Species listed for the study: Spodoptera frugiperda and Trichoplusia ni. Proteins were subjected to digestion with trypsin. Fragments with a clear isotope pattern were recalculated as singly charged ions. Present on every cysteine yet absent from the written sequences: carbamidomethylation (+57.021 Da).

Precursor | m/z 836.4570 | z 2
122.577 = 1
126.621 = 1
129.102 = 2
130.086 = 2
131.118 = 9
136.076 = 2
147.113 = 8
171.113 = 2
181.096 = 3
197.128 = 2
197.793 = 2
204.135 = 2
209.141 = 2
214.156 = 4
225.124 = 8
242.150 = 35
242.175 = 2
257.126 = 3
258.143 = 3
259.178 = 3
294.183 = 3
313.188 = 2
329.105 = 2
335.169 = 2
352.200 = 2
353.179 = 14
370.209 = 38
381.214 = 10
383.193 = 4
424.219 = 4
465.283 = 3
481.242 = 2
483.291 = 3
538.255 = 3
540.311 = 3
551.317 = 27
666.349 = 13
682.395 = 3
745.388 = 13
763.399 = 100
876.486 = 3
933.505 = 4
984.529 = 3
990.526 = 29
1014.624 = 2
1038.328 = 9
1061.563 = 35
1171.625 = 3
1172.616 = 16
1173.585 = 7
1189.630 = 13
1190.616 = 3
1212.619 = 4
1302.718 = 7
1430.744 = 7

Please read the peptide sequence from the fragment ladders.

The precursor ion at m/z 836.4570 carries charge 2+, so its neutral mass is 1670.899 Da.

y series from the C-terminal end, starting value H2O + H+ (19.018):
y1 147.113: +128.095 = K
y2 294.183: +147.070 = F
y3 381.214: +87.031 = S
y5 551.317: +170.103 = possibly A + V, or G + L/I
y6 666.349: +115.032 = tentatively D
y7 763.399: +97.050 = P
y8 876.486: +113.087 = L/I
y9 933.505: +57.019 = G
y10 990.526: +57.021 = G
y11 1061.563: +71.037 = A
y12 1189.630: +128.067 = Q
y13 1302.718: +113.088 = L/I
What is left from the last y ion to MH+: 369.19 = a gap (residues unknown)

b-ion series, N-terminus onward, starting at 1.007 (a proton):
b2 242.150: +241.143 = possibly L/I + Q
b3 370.209: +128.059 = Q
b4 483.291: +113.082 = L/I
b6 682.395: +199.104 = possibly A + Q

Sequence with mass gaps: <gap 241.143>QLQAGGLP<gap 115.032><gap 170.103>SFK. I and L are not distinguished.

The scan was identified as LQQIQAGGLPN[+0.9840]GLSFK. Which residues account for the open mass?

The gap of 241.143 is LQ, calculated 241.143.
The gap of 115.032 is N[+0.9840], calculated 115.027.
The gap of 170.103 is GL, calculated 170.106.
Total: 1670.899 Da calculated, 1670.899 Da from the precursor.

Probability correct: 0.99
Assigned peaks: 129.10 y(1)-H2O, 130.09 y(1)-NH3, 147.11 y(1), 171.11 GL internal, 214.16 a(2), 225.12 b(2)-NH3, 242.15 b(2), 257.13 QQ internal, 258.14 GLS internal, 294.18 y(2), 313.19 IQA internal, 352.20 b(3)-H2O, 353.18 b(3)-NH3, 370.21 b(3), 381.21 y(3), 383.19 GLPN[+0.9840] internal, 465.28 b(4)-H2O, 483.29 b(4), 551.32 y(5), 666.35 y(6), 682.40 b(6), 745.39 y(7)-H2O, 763.40 y(7), 876.49 y(8), 933.51 y(9), 990.53 y(10), 1061.56 y(11), 1171.63 y(12)-H2O, 1189.63 y(12), 1302.72 y(13)